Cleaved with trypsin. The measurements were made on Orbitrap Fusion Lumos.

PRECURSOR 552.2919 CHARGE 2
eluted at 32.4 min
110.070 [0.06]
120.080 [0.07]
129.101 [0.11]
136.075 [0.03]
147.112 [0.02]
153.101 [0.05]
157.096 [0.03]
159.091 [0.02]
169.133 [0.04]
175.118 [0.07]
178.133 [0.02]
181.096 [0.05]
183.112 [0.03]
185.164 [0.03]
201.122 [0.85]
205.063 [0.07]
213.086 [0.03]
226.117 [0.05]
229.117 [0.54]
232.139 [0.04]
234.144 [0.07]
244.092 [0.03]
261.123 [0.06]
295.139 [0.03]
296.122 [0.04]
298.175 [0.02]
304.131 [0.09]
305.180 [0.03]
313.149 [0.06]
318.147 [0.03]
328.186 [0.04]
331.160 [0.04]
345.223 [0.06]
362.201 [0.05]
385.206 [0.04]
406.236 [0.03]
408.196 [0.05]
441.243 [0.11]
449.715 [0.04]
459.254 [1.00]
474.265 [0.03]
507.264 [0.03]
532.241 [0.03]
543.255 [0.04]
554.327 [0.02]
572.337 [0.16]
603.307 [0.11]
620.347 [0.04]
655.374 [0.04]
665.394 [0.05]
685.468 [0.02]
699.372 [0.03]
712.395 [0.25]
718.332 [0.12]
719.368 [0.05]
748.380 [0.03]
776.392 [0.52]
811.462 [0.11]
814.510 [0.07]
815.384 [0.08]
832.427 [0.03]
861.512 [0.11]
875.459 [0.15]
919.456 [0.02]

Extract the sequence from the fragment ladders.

Precursor at m/z 552.2919 and 2+, hence neutral mass 1102.569 Da.

y ions, from the C-terminus, starting at water plus a proton (19.018):
y1 147.112: +128.094 = K
y2 234.144: +87.032 = S
y3 305.180: +71.036 = A
y4 362.201: +57.021 = G
y5 459.254: +97.053 = P
y6 572.337: +113.083 = L/I
y7 719.368: +147.031 = M(+15.99)
y8 776.392: +57.024 = G
y9 875.459: +99.067 = V
Last y -> MH+ (whole peptide): 228.12 = a gap that fits D + L/I, or E + V (order open)

b series, N-terminal residue first, counted from a proton (1.007):
b2 229.117: +228.110 = a gap that fits D + L/I, or E + V, or M + P (order open)
b3 328.186: +99.069 = V
b4 385.206: +57.020 = G
b5 532.241: +147.035 = M(+15.99)

That gives <228.110>VGM[+15.9949]LPGASK; these steps do not settle the rest. Leu and Ile weigh the same, so both are written L.

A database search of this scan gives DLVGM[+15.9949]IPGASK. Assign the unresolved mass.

228.110 Da is DL, whose residues add up to 228.111.
The whole peptide comes to 1102.569 Da, against 1102.569 measured.

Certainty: highly likely
Annotation:
| m/z | ion |
|---|---|
| 129.101 | y1-H2O |
| 147.112 | y1 |
| 157.096 | internal VG |
| 201.122 | a2 |
| 205.063 | internal GM[+15.9949] |
| 226.117 | internal PGA |
| 229.117 | b2 |
| 234.144 | y2 |
| 304.131 | internal VGM[+15.9949] |
| 305.180 | y3 |
| 313.149 | internal PGAS |
| 318.147 | internal GM[+15.9949]I |
| 328.186 | b3 |
| 362.201 | y4 |
| 385.206 | b4 |
| 441.243 | y5-H2O |
| 459.254 | y5 |
| 532.241 | b5 |
| 554.327 | y6-H2O |
| 572.337 | y6 |
| 655.374 | y7-CH4SO |
| 712.395 | y8-CH4SO |
| 719.368 | y7 |
| 776.392 | y8 |
| 811.462 | y9-CH4SO |
| 875.459 | y9 |
Likely also present: LASPDIFANR (2+), giving y1 175.118, y4 507.264, y5 620.347, y7 832.427, y8 919.456